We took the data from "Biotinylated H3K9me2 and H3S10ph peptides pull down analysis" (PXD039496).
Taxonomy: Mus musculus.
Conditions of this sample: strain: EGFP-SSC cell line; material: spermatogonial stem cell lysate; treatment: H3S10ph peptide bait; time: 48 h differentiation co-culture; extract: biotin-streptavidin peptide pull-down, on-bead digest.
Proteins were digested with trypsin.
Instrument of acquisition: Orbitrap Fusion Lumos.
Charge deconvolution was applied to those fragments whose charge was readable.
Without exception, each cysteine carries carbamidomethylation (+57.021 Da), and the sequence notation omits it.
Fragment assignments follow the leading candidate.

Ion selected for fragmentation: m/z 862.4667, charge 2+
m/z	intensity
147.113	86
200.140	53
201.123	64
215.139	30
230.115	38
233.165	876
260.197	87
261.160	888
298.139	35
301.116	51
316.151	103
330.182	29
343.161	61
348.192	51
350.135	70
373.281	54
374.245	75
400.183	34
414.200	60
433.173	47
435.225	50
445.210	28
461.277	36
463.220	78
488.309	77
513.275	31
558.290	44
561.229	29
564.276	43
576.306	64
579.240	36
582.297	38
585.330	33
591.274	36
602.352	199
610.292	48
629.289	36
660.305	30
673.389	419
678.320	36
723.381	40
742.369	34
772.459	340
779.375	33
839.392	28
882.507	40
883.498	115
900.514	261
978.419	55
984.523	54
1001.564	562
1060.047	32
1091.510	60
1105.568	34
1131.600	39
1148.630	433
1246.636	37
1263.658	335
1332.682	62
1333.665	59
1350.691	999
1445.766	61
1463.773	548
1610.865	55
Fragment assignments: 147.113 = y1, 260.197 = y2, 373.281 = y3, 1148.630 = y10, 1263.658 = y11, 1350.691 = y12, 1463.773 = y13, 261.160 = b2, 374.245 = b3, 461.277 = b4, 576.306 = b5, 1131.600 = y10-17, 1246.636 = y11-17, 1332.682 = y12-18, 1445.766 = y13-18, 723.381 = y13-18^2, 558.290 = b5-18, 233.165 = a2, 201.123 = internal IS, 298.139 = internal ISD-18, 316.151 = internal ISD
Candidates:
1. FLISDQ[Deamidated]PHSIDPLLK | 0.50
Neutral mass: 1722.919 Da